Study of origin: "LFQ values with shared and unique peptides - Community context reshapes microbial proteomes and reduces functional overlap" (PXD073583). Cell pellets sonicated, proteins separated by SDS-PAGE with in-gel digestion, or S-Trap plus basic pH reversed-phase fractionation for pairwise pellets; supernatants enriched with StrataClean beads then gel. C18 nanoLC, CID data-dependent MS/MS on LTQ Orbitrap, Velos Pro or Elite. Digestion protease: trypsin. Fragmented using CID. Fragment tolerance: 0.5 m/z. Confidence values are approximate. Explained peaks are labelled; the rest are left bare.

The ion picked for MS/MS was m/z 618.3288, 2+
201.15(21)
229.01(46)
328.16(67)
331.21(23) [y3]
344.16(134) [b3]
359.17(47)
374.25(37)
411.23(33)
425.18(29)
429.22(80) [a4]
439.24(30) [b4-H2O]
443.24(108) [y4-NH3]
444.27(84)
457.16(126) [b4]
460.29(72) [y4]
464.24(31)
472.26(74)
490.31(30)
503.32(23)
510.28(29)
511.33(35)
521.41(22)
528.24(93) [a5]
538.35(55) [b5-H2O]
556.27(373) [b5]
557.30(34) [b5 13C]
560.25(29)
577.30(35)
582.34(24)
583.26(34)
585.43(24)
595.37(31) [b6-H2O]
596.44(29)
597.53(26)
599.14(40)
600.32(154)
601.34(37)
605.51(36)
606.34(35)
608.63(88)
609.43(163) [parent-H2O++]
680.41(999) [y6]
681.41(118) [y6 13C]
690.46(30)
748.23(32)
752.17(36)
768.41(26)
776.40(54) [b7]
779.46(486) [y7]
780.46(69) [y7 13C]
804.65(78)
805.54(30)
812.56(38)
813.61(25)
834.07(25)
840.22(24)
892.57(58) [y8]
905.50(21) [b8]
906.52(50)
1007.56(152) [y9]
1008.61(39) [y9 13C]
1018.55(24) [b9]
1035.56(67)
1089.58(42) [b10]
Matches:
1. LDDLVGYEIAK: 0.99
Modified residues: none | Molecular formula: C56H90N12O19 | Calculated monoisotopic mass: 1234.6445 Da | Precursor mass error: -1.2 ppm | Backbone bonds with an ion: 8 of 10 | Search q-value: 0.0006 | Order taken from the database: L1-D2, G6-Y7